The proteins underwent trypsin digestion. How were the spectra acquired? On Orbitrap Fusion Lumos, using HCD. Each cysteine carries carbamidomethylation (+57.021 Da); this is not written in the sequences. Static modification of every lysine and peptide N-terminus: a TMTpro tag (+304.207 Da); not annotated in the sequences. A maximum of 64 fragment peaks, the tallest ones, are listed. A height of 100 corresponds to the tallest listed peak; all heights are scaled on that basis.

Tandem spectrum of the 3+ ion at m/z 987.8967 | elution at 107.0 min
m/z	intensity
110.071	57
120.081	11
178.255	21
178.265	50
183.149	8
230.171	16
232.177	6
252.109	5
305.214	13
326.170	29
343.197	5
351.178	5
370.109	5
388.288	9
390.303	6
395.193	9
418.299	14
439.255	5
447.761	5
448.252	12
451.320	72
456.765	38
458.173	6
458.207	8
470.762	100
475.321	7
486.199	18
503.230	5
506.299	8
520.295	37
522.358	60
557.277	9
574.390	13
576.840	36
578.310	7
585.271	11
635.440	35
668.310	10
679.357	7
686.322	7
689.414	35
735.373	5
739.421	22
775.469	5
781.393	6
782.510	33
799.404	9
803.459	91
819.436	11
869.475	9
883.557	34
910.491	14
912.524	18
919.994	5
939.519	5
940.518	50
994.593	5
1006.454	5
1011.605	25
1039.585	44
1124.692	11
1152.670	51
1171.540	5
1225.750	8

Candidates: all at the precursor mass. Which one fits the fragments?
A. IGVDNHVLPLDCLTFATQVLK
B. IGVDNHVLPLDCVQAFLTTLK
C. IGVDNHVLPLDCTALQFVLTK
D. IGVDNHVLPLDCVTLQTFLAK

D
Ion types: b and y; matched: 15 for A, 16 for B, 15 for C and 20 for D.

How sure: 0.99
Labelled peaks: 110.07 = Imm-H; 120.08 = Imm-F; 252.11 = internal-NH; 305.21 = cleaved tag; 326.17 = internal-PLD; 343.20 = internal-TLQ; 351.18 = internal-NHV; 390.30 = a1; 418.30 = b1; 439.26 = internal-LPLD; 451.32 = y1; 470.76 = b6++; 475.32 = b2; 486.20 = internal-PLDC; 520.30 = b7++; 522.36 = y2; 574.39 = b3; 576.84 = b8++; 585.27 = internal-PLDCV; 635.44 = y3; 686.32 = internal-PLDCVT; 689.41 = b4; 739.42 = b11++; 775.47 = a5; 782.51 = y4; 803.46 = b5; 819.44 = b12++; 883.56 = y5; 910.49 = b14-H2O++; 912.52 = a6; 940.52 = b6; 994.59 = y6-NH3; 1039.59 = b7; 1124.69 = y7; 1152.67 = b8; 1225.75 = y8